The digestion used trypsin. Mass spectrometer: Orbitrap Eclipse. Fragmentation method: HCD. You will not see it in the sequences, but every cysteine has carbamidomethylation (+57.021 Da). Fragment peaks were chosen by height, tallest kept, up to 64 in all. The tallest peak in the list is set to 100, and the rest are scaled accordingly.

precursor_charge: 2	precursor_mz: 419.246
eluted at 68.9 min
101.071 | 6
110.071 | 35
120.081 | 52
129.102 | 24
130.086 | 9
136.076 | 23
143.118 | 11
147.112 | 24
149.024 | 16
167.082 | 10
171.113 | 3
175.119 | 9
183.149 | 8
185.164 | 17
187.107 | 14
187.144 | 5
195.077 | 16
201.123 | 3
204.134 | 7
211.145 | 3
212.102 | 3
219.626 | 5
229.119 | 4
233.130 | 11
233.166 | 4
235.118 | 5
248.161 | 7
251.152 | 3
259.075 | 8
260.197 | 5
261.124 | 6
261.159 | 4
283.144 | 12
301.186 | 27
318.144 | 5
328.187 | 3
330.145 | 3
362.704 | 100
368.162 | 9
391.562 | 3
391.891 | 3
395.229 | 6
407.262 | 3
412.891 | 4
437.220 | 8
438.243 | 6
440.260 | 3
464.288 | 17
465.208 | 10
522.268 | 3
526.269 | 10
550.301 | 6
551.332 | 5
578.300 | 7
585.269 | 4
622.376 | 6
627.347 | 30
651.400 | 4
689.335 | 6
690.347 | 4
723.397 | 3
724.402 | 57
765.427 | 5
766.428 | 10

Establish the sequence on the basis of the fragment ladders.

At charge 2+, a precursor m/z of 419.246 gives a neutral mass of 836.477 Da.

y ladder as read from the C-terminus, with water plus a proton (19.018) as the base:
y1 147.112: +128.094 = K
y2 260.197: +113.085 = L/I
y3 407.262: +147.065 = F
y4 464.288: +57.026 = G
y5 627.347: +163.059 = Y
y6 724.402: +97.055 = P
Gap from the last y ion to MH+: 113.08 = L/I

Series: b; read from: N-terminus; start: a proton (1.007):
b2 211.145: +210.138 = tentatively L/I + P, order unknown
b(n) 578.300: +367.155 = a stretch that the mass alone does not identify
MH+ less water exceeds the last b ion by 241.17, corresponding to tentatively K + L/I, order unknown

Answer: the peptide is IPYGFIK, with calculated mass 836.480 Da. Telling L from I takes more than these masses.

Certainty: confident, 99%
Annotation:
147.112,y1
260.197,y2
407.262,y3
464.288,y4
627.347,y5
724.402,y6
362.704,y6^2
211.145,b2
578.300,b5
129.102,y1-H2O
130.086,y1-NH3
183.149,a2
550.301,a5
233.130,int(PY-CO)
233.166,int(FI-CO)
261.124,int(PY)
261.159,int(FI)
318.144,int(PYG)
368.162,int(YGF)
120.081,Imm-F
136.076,Imm-Y
Likely co-fragmented peptide: QM[+15.9949]VIDVLHPGK/3 at m/z 418.23, with y2 204.134, y3 301.186, y4 438.243, y5 551.332, y7 765.427